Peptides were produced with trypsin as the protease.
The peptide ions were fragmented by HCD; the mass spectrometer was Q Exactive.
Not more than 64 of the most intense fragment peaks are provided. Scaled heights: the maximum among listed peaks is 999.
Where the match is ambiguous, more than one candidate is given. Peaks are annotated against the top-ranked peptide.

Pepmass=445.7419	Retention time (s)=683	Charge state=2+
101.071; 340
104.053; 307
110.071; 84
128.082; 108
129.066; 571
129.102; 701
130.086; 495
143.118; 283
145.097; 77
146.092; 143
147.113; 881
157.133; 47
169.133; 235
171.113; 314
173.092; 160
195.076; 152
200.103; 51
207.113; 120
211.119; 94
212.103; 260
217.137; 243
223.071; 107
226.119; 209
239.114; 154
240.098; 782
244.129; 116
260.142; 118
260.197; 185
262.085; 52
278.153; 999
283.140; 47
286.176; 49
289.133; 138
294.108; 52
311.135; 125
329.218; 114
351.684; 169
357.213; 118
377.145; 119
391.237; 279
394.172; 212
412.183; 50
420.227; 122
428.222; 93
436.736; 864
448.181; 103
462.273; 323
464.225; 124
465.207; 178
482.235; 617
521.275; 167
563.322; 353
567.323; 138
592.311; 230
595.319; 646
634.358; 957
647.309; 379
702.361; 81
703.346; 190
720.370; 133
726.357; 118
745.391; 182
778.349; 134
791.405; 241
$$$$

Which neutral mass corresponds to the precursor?
Take the m/z, subtract 1.00728, multiply what remains by 2, and you get 889.469 Da.

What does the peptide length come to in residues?
Residues: 8.

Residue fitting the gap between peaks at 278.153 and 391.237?
The peaks are 113.084 apart, matching leucine or isoleucine (L/I) with residue mass 113.084.

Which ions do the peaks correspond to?
a(1) = 101.071, imm. M = 104.053, y(1)-H2O = 129.102, y(1)-NH3 = 130.086, AT-CO internal = 145.097, y(1) = 147.113, AT internal = 173.092, QA internal = 200.103, ATA-H2O internal = 226.119, b(2)-H2O = 239.114, b(2)-NH3 = 240.098, ATA internal = 244.129, y(2)-H2O = 260.142, y(2) = 278.153, TAI internal = 286.176, b(3)-NH3 = 311.135, ATAI internal = 357.213, y(3) = 391.237, b(4)-NH3 = 412.183, precursor-H2O++ = 436.736, y(4) = 462.273, b(5)-H2O = 482.235, y(5) = 563.322, b(6)-H2O = 595.319, y(6) = 634.358, b(7)-H2O = 726.357, y(7)-NH3 = 745.391

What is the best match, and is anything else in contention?
QQATAIMK, secure, 99%

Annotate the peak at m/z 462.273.
The signal at m/z 462.273 is annotated y(4): the last 4 residues (AIMK), charge 1+.

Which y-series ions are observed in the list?
y1, y2, y3, y4, y5 and y6.

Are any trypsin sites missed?
Count: 0.

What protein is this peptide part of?
Myozenin-2 (MYOZ2, Q9NPC6), residues 13 to 20.